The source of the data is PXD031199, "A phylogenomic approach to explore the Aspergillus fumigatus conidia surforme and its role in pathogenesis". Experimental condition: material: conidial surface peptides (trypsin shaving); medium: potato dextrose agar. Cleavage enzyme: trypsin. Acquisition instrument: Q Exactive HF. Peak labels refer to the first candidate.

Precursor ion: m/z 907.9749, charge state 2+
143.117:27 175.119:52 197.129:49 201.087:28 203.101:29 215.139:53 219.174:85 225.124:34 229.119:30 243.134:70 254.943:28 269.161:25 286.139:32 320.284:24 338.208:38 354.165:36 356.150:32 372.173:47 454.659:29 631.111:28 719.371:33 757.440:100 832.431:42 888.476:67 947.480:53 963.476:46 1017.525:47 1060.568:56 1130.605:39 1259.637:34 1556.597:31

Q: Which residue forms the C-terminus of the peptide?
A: R = arginine.

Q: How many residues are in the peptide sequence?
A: The peptide has 16 residues.

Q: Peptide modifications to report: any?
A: None to report.

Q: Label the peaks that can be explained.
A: 175.12 [y1], 757.44 [y7], 888.48 [y8], 1017.53 [y9], 1130.61 [y10], 1259.64 [y11], 243.13 [b2], 372.17 [b3], 225.12 [b2-H2O], 354.17 [b3-H2O], 215.14 [a2], 201.09 [int(AE)]

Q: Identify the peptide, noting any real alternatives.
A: EIELAEIEMPGLMAIR (confidence 0.99)